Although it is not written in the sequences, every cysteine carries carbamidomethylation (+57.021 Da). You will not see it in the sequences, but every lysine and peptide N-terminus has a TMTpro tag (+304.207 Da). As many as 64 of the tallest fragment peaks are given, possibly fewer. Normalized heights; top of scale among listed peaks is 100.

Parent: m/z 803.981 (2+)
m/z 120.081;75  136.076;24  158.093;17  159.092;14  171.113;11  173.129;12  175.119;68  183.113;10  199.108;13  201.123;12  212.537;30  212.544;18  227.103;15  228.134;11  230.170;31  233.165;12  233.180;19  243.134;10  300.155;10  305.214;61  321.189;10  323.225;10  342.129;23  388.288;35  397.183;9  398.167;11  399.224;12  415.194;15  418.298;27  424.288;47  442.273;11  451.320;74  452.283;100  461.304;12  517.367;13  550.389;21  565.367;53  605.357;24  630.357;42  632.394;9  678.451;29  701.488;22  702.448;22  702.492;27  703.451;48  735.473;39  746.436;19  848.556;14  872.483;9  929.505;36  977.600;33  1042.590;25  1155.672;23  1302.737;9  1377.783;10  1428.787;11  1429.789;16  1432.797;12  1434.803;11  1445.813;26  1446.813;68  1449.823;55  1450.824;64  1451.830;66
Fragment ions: 175.119: y1, 630.357: y5, 872.483: y7, 929.505: y8, 1042.590: y9, 1155.672: y10, 452.283: b1, 565.367: b2, 678.451: b3, 735.473: b4, 848.556: b5, 977.600: b6, 158.093: y1-NH3, 415.194: y3-NH3, 424.288: a1, 300.155: int(GLE), 399.224: int(GLEV), 120.081: imm F, 305.214: cleaved tag
Assignment: FLIGLEVVQER
Est. probability: 0.99
Alternatives: none
Mods: only the fixed ones; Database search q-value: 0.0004; Protein's organism: Rattus norvegicus; Residues the ladder does not order: V7-E10

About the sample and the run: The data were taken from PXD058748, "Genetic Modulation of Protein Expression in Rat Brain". Source species: Rattus norvegicus. Experimental condition: material: whole brain. Protein cleavage by trypsin. Spectra from Orbitrap Fusion, fragmentation method HCD.